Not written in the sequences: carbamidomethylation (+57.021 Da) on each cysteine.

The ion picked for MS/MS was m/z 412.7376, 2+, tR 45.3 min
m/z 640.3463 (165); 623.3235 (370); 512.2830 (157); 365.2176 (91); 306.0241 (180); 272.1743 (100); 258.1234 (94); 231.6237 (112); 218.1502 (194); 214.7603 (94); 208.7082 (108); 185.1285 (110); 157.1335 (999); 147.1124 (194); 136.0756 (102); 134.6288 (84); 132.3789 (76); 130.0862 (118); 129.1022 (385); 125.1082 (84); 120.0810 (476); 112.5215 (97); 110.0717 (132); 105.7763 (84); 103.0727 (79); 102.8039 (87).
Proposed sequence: ALQFFAK
Confidence in the match: secure
Matched intensity: 68%
Marked peaks:
120.08: immonium F
129.10: y1-H2O+
130.09: y1-NH3+
147.11: y1+
157.13: a2+
185.13: b2+
218.15: y2+
365.22: y3+
512.28: y4+
623.32: y5-NH3+
640.35: y5+

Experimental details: The sample is from Homo sapiens. Sample conditions: run type: fraction series; material: kidney cortex biopsy, pooled; fraction: gel slice 03. Enzyme used for proteolysis: trypsin. Spectra were acquired on Q Exactive HF.